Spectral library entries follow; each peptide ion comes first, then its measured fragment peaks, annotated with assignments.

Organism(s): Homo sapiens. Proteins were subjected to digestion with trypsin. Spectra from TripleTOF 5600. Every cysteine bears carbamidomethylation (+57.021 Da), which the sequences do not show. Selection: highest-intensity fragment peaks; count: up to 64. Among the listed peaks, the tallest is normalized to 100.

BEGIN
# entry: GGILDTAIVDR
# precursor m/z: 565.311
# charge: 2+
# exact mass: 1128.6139
#Peak m/z,RA,assignment
86.097,44,imm(L/I)
120.080,14,
175.121,16,y1
183.150,28,
187.106,65,
201.119,12,
215.097,14,
215.107,16,
228.135,40,b3
229.122,19,
260.098,13,
277.191,16,
304.160,13,
312.156,22,
330.174,13,
341.219,17,b4
357.249,93,
368.176,13,
389.221,13,y3
395.231,12,
403.231,43,
487.606,17,
502.301,25,y4
524.245,15,
524.271,18,
536.224,13,
539.244,13,
553.368,79,
573.332,63,y5
607.291,13,
607.322,14,
625.306,13,
625.335,13,
626.303,20,
626.329,33,
651.803,21,
652.338,13,
654.415,33,
664.374,19,
674.382,59,y6
694.341,12,
701.377,15,
701.399,17,
725.448,16,
725.477,21,
739.905,92,
754.356,34,
771.401,12,y7-H2O
789.386,61,
789.407,100,y7
789.435,33,
797.410,12,
807.409,12,
825.365,16,
825.403,25,
881.446,16,
882.420,17,
884.473,13,y8-H2O
902.458,22,
902.502,94,y8
926.432,20,
940.540,16,
1104.555,17,
1122.567,17,
END
Confidence in the match: 0.99

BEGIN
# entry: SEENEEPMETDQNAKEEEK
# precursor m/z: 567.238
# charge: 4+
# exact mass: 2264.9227
#Peak m/z,RA,assignment
84.046,21,imm(E-H2O)
102.058,34,
129.101,23,
153.104,18,
189.087,21,a2
199.072,18,b2-H2O
201.102,43,
217.081,34,b2
226.081,34,
229.103,40,internal-PM
233.090,18,
241.076,18,
244.090,18,
258.143,29,y2-H2O
259.095,22,internal-EE
276.159,34,y2
338.083,16,
358.141,24,internal-DQN
373.131,22,
405.200,21,y3
442.161,18,b4-H2O
460.176,37,b4
516.892,24,y13^3
516.909,34,
517.265,21,
517.574,18,
518.293,53,
534.226,24,
534.250,19,y4
543.188,16,
545.759,21,y9^2
558.307,18,
571.205,24,b5-H2O
572.199,23,b5-NH3
574.215,19,
587.271,19,y10-H2O^2
589.190,37,
589.217,59,b5
596.281,65,y10^2
651.789,34,y11-H2O^2
651.815,18,
660.806,75,y11^2
660.828,18,
662.349,18,y5
701.244,31,b6-NH3
702.312,16,
718.258,61,b6
726.336,68,y12^2
733.378,34,y6
765.834,28,y13-H2O^2
774.849,99,y13^2
774.866,100,
815.324,31,b7
830.383,18,y7-NH3
847.393,21,
847.439,18,y7
958.461,21,y8-NH3
1090.517,19,y9
1191.541,28,y10
END
Confidence in the match: 0.99

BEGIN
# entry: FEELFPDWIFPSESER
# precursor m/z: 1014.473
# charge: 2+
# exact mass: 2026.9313
#Peak m/z,RA,assignment
120.080,14,imm(F)
175.119,12,y1
213.090,12,
243.129,16,
249.127,19,a2
254.145,12,
259.096,13,
277.116,31,b2
282.141,14,
295.141,29,
354.143,17,
354.167,13,
355.197,19,
391.202,22,
399.157,17,
400.181,12,
406.159,41,b3
437.205,17,
437.243,14,
467.249,14,
482.224,16,
484.257,12,
512.267,17,
519.248,17,b4
553.264,24,
596.319,13,
616.264,13,
619.308,12,
621.275,18,
638.308,29,
656.337,35,
668.283,12,
687.310,14,
704.304,24,
704.327,41,y6
704.351,15,
851.392,41,y7
858.420,15,
890.403,13,
896.480,17,
896.966,12,
914.479,25,
964.490,26,y8
977.532,13,
984.533,13,
1070.583,15,
1097.485,15,
1097.535,15,
1098.501,26,
1100.535,14,
1150.548,24,y9
1151.578,17,
1197.540,17,
1197.602,73,
1197.634,83,
1198.674,12,
1344.757,13,
1362.571,22,
1362.632,100,y11
1362.675,27,
1363.611,22,
1363.696,22,
1412.800,13,
END
Confidence in the match: 0.99